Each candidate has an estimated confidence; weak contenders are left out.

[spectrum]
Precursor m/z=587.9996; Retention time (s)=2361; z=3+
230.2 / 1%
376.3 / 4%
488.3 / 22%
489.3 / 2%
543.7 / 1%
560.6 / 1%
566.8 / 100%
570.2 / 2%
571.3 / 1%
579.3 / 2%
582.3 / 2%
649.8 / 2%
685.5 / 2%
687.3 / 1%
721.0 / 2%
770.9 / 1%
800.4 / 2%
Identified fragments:
  376.3 y3-17
Possible peptides:
1. K[TMT6plex]REELSNVLAAM[Oxidation]R: 0.60
2. [TMT6plex]-KREELSNVLAAM[Oxidation]R: 0.25
Protein: Large ribosomal subunit protein eL36 (RPL36, Q9Y3U8)

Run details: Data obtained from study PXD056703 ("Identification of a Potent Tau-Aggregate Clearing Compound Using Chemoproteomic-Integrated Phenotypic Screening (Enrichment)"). The sample analysed here came from Homo sapiens. The sample: strain: SH-SY5Y; material: cell lysate; extract: streptavidin enrichment of probe-labelled proteins. Peptides were generated by digestion with trypsin. Instrument: Orbitrap Fusion Lumos; fragmentation: CID. Low-resolution MS/MS; allow 0.5 m/z on fragment masses.